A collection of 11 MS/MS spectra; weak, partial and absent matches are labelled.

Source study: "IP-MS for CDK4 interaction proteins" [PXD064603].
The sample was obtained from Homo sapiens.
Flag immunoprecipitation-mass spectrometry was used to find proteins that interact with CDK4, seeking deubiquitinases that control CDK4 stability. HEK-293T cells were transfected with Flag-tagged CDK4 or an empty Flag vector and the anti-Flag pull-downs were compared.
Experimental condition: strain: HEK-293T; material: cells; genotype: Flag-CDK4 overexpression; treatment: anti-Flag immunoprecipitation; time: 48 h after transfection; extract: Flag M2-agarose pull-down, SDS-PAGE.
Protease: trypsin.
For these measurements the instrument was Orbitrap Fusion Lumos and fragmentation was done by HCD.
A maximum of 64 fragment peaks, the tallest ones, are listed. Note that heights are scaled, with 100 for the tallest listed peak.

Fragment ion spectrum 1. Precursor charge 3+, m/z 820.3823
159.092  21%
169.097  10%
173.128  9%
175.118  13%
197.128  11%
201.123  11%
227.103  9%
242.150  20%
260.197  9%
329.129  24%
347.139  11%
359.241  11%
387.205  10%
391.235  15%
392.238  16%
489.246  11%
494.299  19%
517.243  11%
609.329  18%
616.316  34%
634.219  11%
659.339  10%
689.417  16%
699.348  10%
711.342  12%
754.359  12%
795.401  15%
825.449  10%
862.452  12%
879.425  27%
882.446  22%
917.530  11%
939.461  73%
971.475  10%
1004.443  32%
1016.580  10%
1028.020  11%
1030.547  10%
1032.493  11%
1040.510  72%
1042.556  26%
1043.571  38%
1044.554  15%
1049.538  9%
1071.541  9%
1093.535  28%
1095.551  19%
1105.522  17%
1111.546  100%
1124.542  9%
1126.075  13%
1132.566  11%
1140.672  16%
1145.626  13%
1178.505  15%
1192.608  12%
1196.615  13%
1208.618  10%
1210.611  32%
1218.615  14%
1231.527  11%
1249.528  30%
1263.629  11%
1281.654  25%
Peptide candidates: not identified

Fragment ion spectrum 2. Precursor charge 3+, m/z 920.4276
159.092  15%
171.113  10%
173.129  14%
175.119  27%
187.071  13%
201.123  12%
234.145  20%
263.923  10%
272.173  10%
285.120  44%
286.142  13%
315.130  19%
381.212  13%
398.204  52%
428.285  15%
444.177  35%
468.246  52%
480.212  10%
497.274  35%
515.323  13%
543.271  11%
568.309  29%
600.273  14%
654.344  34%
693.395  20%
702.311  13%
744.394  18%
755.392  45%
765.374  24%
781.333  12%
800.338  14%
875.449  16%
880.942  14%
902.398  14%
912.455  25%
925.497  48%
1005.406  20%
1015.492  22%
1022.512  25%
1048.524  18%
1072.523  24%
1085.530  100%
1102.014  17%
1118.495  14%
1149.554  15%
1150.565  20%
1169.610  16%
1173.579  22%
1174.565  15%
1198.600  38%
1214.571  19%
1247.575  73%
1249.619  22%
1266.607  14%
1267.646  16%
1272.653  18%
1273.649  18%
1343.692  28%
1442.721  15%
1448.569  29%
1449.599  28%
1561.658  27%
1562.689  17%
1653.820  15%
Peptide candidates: no confident match

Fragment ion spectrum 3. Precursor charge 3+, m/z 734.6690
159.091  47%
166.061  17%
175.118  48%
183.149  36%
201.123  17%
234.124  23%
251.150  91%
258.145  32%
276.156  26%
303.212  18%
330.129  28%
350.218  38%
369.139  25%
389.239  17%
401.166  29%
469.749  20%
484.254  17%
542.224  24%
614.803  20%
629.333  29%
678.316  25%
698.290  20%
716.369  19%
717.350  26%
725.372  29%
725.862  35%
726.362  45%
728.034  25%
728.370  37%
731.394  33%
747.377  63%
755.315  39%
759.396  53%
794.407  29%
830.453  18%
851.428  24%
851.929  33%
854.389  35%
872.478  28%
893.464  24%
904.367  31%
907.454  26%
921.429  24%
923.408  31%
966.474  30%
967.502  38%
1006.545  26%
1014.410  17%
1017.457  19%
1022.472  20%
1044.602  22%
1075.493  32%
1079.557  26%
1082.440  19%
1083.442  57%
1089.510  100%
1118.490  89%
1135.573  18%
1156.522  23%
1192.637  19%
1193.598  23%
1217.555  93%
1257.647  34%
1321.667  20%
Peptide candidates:
  HYYYAGVC(+57.02)VPAC(+71.04)PPNTYR (tentative)
Ions assigned: 175.118 [y(1)]; 698.290 [b(5)]; 747.377 [y(6)]; 755.315 [b(6)]; 854.389 [b(7)]; 921.429 [y(7)]; 1014.410 [b(8)]; 1089.510 [y(9)]

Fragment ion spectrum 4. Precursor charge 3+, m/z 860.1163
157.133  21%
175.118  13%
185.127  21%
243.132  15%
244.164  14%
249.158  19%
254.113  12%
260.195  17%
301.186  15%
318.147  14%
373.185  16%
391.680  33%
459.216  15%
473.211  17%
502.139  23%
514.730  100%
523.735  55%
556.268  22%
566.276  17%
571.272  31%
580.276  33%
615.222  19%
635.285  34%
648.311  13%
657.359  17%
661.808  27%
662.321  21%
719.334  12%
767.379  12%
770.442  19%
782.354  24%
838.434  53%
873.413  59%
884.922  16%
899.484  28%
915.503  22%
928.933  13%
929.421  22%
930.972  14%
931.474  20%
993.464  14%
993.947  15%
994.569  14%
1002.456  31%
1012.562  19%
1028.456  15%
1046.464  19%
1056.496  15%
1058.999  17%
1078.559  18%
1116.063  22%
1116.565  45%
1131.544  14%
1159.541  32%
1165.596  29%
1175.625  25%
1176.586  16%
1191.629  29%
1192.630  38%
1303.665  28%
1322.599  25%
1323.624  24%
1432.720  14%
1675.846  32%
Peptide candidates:
  ALYPSSVGQPFQGAYLEINK(+57.02)NPK (speculative)
Ions assigned: 157.133 [a(2)]; 185.127 [b(2)]; 244.164 [y(2)]; 657.359 [y(5)]; 770.442 [y(6)]; 838.434 [y(14)²⁺]; 899.484 [y(7)]; 930.972 [y(16)²⁺]; 931.474 [y(16)²⁺ iso1]; 1012.562 [y(8)]; 1116.063 [y(20)²⁺]; 1116.565 [y(20)²⁺ iso1]; 1175.625 [y(9)]; 1675.846 [y(14)]

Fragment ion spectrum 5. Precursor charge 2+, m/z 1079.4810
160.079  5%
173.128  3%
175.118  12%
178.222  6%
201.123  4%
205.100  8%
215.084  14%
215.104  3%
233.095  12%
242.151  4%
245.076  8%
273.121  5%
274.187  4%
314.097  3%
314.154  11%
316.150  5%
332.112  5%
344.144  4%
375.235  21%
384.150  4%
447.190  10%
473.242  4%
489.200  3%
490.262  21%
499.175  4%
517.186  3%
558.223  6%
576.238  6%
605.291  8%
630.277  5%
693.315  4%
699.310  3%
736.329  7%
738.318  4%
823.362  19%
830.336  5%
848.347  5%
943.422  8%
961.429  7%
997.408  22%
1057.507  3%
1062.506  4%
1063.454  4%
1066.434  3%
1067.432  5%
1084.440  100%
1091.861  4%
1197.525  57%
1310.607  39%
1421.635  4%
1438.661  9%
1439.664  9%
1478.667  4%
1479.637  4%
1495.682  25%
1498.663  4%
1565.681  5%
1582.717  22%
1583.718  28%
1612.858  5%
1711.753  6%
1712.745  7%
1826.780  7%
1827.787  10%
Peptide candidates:
  MTVDESGQLISC(+71.04)SMDDTVR (good)
Mods: propionamide on C12
Chemical formula: C85H144N24O35S3
Explained intensity: 87%
Bonds covered: 17 of 18
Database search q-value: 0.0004
Residues the ladder does not order: M1-T2
Ions assigned: 173.128 [int TV-CO]; 175.118 [y(1)]; 201.123 [int TV]; 205.100 [a(2)]; 215.084 [b(2)-H2O]; 215.104 [int VD]; 233.095 [b(2)]; 242.151 [int QL]; 245.076 [int DE]; 273.121 [int SGQ]; 274.187 [y(2)]; 314.154 [b(3)-H2O]; 316.150 [int TVD]; 344.144 [int VDE]; 375.235 [y(3)]; 447.190 [b(4)]; 490.262 [y(4)]; 558.223 [b(5)-H2O]; 576.238 [b(5)]; 605.291 [y(5)]; 736.329 [y(6)]; 823.362 [y(7)]; 830.336 [b(8)-H2O]; 848.347 [b(8)]; 943.422 [b(9)-H2O]; 961.429 [b(9)]; 997.408 [y(8)]; 1066.434 [y(9)-H2O]; 1084.440 [y(9)]; 1197.525 [y(10)]; 1310.607 [y(11)]; 1421.635 [y(12)-NH3]; 1438.661 [y(12)]; 1439.664 [y(12) iso1]; 1478.667 [y(13)-NH3]; 1495.682 [y(13)]; 1565.681 [y(14)-NH3]; 1582.717 [y(14)]; 1583.718 [y(14) iso1]; 1711.753 [y(15)]; 1712.745 [y(15) iso1]; 1826.780 [y(16)]; 1827.787 [y(16) iso1]

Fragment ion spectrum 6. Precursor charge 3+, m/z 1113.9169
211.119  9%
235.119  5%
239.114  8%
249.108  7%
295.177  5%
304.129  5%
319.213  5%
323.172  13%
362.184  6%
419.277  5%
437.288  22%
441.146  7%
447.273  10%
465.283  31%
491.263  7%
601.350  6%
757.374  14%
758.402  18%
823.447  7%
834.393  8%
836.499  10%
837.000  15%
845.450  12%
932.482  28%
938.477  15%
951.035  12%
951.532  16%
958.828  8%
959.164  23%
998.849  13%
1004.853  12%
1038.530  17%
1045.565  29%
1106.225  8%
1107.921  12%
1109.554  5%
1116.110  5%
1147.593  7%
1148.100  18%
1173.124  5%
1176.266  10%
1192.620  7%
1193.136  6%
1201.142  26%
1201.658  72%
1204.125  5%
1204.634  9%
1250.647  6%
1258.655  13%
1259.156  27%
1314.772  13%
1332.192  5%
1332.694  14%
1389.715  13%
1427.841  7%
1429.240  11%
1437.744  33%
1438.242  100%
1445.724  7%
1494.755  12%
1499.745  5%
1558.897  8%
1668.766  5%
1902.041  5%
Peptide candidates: unassigned

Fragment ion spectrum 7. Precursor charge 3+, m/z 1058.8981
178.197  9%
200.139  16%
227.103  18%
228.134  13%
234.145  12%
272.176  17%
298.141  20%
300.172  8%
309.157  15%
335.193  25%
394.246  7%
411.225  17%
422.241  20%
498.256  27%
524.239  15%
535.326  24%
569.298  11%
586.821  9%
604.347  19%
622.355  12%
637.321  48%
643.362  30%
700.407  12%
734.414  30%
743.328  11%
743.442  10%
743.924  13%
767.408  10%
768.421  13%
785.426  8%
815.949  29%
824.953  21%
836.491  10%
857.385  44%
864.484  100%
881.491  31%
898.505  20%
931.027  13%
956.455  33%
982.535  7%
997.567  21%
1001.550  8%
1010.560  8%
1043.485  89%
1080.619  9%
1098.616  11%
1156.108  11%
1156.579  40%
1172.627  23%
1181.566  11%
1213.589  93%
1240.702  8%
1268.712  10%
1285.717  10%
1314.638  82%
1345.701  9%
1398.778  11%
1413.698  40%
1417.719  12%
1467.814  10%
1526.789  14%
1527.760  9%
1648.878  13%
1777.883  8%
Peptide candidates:
  KVPEPEAIPPNILSYLVTGISVNC(+71.04)AYTSK (fair)
Ions assigned: 200.139 [int NI-CO]; 227.103 [int PE]; 228.134 [int NI]; 234.145 [y(2)]; 298.141 [int PEA]; 309.157 [int PPN]; 335.193 [y(3)]; 411.225 [int PEAI]; 422.241 [int IPPN]; 498.256 [y(4)]; 524.239 [int PEPEA]; 535.326 [int PPNIL]; 569.298 [y(5)]; 586.821 [b(11)²⁺]; 622.355 [int PPNILS]; 637.321 [int PEPEAI]; 643.362 [b(12)²⁺]; 734.414 [b(14)-H2O²⁺]; 815.949 [b(15)-H2O²⁺]; 824.953 [b(15)²⁺]; 836.491 [a(8)]; 857.385 [y(7)]; 864.484 [b(8)]; 881.491 [b(16)²⁺]; 931.027 [b(17)²⁺]; 956.455 [y(8)]; 1001.550 [b(19)-NH3²⁺]; 1043.485 [y(9)]; 1156.108 [y(21)²⁺]; 1156.579 [y(10)]; 1172.627 [b(11)]; 1213.589 [y(11)]; 1285.717 [b(12)]; 1314.638 [y(12)]; 1413.698 [y(13)]; 1467.814 [b(14)-H2O]; 1526.789 [y(14)]

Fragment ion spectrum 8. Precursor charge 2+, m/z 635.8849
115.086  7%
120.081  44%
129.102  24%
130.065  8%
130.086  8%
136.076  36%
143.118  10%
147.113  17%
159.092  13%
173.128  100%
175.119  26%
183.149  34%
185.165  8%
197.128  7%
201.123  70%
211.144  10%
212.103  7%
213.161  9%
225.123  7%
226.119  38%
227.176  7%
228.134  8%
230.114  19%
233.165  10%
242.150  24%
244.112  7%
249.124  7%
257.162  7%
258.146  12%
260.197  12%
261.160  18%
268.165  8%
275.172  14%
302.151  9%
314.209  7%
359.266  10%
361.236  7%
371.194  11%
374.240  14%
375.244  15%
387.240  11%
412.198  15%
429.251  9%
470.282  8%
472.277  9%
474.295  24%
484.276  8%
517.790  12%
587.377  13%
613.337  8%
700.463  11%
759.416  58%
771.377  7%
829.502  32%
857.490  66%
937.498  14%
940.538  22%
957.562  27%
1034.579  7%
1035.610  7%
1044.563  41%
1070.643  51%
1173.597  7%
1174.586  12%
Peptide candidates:
  TVLQELIN(+0.98)VLK (firm)
Mods: deamidation on N8
Chemical formula: C58H103N13O18
Explained intensity: 38%
Bonds covered: 9 of 10
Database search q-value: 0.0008
Residues the ladder does not order: T1-V2
Ions assigned: 129.102 [y(1)-H2O]; 130.086 [y(1)-NH3]; 147.113 [y(1)]; 173.128 [a(2)]; 201.123 [b(2)]; 260.197 [y(2)]; 314.209 [b(3)]; 359.266 [y(3)]; 371.194 [int LQE]; 470.282 [y(8)-H2O²⁺]; 474.295 [y(4)]; 484.276 [int LQEL]; 587.377 [y(5)]; 700.463 [y(6)]; 829.502 [y(7)]; 940.538 [y(8)-NH3]; 957.562 [y(8)]; 1070.643 [y(9)]

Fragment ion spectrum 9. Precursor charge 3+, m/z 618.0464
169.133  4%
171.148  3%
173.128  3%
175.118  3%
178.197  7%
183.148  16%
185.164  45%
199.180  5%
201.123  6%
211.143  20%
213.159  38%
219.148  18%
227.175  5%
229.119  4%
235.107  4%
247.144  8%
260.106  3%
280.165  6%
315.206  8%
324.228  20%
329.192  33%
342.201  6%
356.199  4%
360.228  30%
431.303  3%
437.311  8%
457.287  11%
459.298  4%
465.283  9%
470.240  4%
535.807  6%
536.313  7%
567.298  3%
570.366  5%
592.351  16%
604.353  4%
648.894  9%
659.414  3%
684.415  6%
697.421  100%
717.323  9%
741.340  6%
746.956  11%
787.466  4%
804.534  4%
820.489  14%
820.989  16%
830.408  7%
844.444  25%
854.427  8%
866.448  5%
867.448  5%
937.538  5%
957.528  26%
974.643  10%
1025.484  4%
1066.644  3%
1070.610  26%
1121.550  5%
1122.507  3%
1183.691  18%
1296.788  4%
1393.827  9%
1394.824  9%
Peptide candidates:
  LVFVPLLLLC(+57.02)NIK(+57.02)PR (speculative)
Ions assigned: 175.118 [y(1)]; 183.148 [int PL-CO]; 185.164 [a(2)]; 199.180 [int LL-CO]; 211.143 [int PL]; 213.159 [b(2)]; 219.148 [int VF-CO]; 227.175 [int LL]; 247.144 [int VF]; 324.228 [int PLL]; 360.228 [b(3)]; 431.303 [a(4)]; 437.311 [int PLLL]; 457.287 [y(3)]; 459.298 [b(4)]; 535.807 [y(8)²⁺]; 536.313 [y(8)²⁺ iso1]; 570.366 [y(4)]; 592.351 [y(9)²⁺]; 648.894 [y(10)²⁺]; 684.415 [y(5)]; 697.421 [y(11)²⁺]; 746.956 [y(12)²⁺]; 820.489 [y(13)²⁺]; 820.989 [y(13)²⁺ iso1]; 844.444 [y(6)]; 957.528 [y(7)]; 1070.610 [y(8)]; 1183.691 [y(9)]; 1296.788 [y(10)]; 1393.827 [y(11)]; 1394.824 [y(11) iso1]

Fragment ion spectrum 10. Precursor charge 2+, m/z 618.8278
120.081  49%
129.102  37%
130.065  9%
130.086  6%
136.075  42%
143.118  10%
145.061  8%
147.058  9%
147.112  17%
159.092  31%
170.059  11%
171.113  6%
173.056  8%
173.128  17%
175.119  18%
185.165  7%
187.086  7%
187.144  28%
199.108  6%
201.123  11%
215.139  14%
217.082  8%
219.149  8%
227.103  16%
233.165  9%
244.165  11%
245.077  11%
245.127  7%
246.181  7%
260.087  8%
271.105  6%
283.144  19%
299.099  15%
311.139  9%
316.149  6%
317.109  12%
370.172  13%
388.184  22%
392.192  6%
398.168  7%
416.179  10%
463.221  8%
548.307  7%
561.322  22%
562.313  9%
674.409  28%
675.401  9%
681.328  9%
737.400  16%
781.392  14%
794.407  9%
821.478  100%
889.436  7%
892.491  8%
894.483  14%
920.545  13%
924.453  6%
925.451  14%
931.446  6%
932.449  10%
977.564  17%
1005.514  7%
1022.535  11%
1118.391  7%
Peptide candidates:
  N(+0.98)GSGVFISDIVK (firm)
Mods: deamidation on N1
Chemical formula: C55H89N13O19
Explained intensity: 44%
Bonds covered: 8 of 11
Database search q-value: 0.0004
Residues the ladder does not order: N1-G2, S8-I10
Ions assigned: 120.081 [immonium F]; 129.102 [y(1)-H2O]; 130.086 [y(1)-NH3]; 145.061 [a(2)]; 147.112 [y(1)]; 173.056 [b(2)]; 246.181 [y(2)]; 260.087 [b(3)]; 299.099 [b(4)-H2O]; 316.149 [int ISD]; 317.109 [b(4)]; 388.184 [a(5)]; 398.168 [b(5)-H2O]; 416.179 [b(5)]; 463.221 [int FISD]; 561.322 [y(5)]; 674.409 [y(6)]; 821.478 [y(7)]; 920.545 [y(8)]; 977.564 [y(9)]

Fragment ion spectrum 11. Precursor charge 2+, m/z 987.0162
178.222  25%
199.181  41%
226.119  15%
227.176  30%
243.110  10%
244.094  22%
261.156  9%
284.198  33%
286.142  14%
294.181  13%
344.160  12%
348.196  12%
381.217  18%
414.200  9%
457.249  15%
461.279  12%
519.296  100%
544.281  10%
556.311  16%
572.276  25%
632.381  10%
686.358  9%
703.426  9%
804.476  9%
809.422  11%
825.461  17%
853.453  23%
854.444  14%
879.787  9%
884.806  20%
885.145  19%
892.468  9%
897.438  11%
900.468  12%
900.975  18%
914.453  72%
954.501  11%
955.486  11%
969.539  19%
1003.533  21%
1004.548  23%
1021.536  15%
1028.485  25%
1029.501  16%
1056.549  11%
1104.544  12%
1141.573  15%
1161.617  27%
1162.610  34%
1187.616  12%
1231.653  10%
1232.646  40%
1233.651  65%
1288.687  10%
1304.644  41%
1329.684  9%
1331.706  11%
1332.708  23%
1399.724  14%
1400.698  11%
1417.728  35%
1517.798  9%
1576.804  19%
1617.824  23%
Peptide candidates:
  ITNQVIYLNPPIEE(+14.02)C(+57.02)R (speculative)
  ITNQVIYLNPPIE(+14.02)EC(+57.02)R (speculative)
Ions assigned for the first candidate: 457.249 [b(4)]; 556.311 [b(5)]; 897.438 [y(7)-NH3]; 914.453 [y(7)]; 1028.485 [y(8)]; 1141.573 [y(9)]; 1304.644 [y(10)]; 1399.724 [y(11)-H2O]; 1400.698 [y(11)-NH3]; 1417.728 [y(11)]